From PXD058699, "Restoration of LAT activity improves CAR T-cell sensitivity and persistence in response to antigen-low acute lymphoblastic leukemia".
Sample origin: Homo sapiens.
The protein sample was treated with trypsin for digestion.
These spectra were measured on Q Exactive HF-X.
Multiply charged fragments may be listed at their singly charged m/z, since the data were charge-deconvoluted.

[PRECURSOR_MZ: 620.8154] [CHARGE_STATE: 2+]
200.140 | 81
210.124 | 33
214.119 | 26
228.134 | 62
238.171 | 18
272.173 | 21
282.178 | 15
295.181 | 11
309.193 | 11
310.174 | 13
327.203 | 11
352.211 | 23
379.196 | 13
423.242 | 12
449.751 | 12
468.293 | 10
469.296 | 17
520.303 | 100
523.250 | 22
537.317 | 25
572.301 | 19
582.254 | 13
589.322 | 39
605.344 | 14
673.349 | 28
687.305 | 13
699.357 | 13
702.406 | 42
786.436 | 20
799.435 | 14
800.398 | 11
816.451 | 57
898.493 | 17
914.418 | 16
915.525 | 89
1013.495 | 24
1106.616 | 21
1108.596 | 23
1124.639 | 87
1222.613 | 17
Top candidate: QVVNLS[+79.9663]PANSK[+4.0251] - 0.99
Modifications: phosphorylation on S6 and a SILAC label on K11; Chemical formula: C49H82[2H]4N15O20P; Theoretical neutral mass: 1239.6162 Da; Precursor mass error: +0.0 ppm; From protein: Mastermind-like protein 2 (MAML2, Q8IZL2); Species: Homo sapiens; Observed mass: 1239.616 Da
Marked peaks: y2 (238.17), y3 (352.21), y4 (423.24), y5 (520.30), y6 (687.31), y7 (800.40), y8 (914.42), y9 (1013.50), b2 (228.13), b3 (327.20), y6-H3PO4 (589.32), y7-H3PO4 (702.41), y8-H3PO4 (816.45), y9-H3PO4 (915.53), b2-H2O (210.12), b3-H2O (309.19), b3-NH3 (310.17), a2 (200.14), VN internal (214.12)